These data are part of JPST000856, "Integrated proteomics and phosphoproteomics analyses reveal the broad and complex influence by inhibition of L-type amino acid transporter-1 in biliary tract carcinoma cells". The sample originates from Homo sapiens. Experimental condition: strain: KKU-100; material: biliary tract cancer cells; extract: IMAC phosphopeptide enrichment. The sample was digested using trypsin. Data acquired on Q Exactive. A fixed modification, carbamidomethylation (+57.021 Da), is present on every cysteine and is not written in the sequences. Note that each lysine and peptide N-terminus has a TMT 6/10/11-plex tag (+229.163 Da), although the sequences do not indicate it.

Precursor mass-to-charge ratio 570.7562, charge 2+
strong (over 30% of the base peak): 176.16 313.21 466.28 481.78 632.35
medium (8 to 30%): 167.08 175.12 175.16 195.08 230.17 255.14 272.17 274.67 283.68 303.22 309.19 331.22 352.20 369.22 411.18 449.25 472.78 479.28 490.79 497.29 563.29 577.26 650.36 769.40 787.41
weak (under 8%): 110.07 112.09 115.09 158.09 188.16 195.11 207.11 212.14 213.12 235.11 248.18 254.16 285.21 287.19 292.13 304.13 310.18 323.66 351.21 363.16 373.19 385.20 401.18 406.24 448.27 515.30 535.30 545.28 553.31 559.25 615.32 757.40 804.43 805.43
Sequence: T(ph)PS(ph)PPPR
Conf.: 99%
Other possibilities: nothing close
Modified residues: phosphorylation on T1 and phosphorylation on S3 | Share of listed intensity explained: 39% | Source protein: Serine/arginine repetitive matrix protein 1 (SRRM1, Q8IYB3) | Protein positions: 581-587 | Order not shown by the fragments: P2-S3
What each peak is: 112.09 immonium R-NH3 | 158.09 y1-NH3 | 175.12 y1 | 230.17 intact tag | 254.16 y2-H2O | 255.14 y2-NH3 | 272.17 y2 | 351.21 y3-H2O | 352.20 y3-NH3 | 369.22 y3 | 411.18 b1 | 448.27 y4-H2O | 449.25 y4-NH3 | 466.28 y4 | 535.30 y5-H3PO4 | 577.26 b3-H3PO4 | 632.35 y6-H3PO4